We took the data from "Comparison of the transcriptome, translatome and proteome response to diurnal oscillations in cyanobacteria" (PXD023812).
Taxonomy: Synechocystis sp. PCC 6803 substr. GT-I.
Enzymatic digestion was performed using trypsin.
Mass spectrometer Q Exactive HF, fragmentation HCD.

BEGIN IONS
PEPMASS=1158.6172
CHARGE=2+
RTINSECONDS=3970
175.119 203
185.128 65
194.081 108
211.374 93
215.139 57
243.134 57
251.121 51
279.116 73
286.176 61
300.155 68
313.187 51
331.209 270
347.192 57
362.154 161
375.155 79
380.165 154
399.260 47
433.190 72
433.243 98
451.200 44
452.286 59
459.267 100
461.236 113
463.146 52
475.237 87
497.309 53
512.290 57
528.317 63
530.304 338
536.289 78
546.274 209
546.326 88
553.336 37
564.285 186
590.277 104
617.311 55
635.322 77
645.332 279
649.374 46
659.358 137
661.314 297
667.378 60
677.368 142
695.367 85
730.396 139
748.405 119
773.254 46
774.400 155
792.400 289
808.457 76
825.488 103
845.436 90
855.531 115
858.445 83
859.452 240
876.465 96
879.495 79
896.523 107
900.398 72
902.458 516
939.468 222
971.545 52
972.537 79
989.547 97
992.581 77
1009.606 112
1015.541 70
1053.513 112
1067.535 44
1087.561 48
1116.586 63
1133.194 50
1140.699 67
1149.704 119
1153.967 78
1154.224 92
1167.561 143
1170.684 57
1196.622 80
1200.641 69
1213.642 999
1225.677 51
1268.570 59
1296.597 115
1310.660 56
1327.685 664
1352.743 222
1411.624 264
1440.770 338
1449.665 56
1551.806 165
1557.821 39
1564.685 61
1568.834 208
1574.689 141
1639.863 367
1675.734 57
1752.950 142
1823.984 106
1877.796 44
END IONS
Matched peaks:
1213.642: y12
1327.685: y13
902.458: y9
1639.863: y16
1440.770: y14
661.314: y6
546.274: b5-H2O
1568.834: y15
564.285: b5
1551.806: y15-NH3
362.154: b3-H2O
774.400: y7
380.165: b3
677.368: b6
1752.950: y17
730.396: b7-H2O
659.358: b6-H2O
748.405: b7
461.236: y4
1823.984: y18
590.277: y5
433.243: int FTIA
989.547: b9
876.465: b8
845.436: y8
475.237: b4-H2O
1196.622: y12-NH3
536.289: a5
279.116: b2
1015.541: y10
1200.641: b11
185.128: int IA
1116.586: y11
286.176: int TIA
215.139: int TI
347.192: y3
1310.660: y13-NH3
971.545: b9-H2O
251.121: a2
313.187: int LAQ
399.260: int TIAL
649.374: a6
553.336: int PTIGAI
Peptide candidates:
  MFTIALAQLNPTIGAIAENAEK (confidence 99%)
Elemental formula: C103H170N26O32S; Theoretical neutral mass: 2315.2195 Da; Share of listed intensity explained: 54%; From protein: Glutamine-dependent NAD(+) synthetase (nadE, P74292); Residues: 1-22; Order not shown by the fragments: M1-F2, A20-K22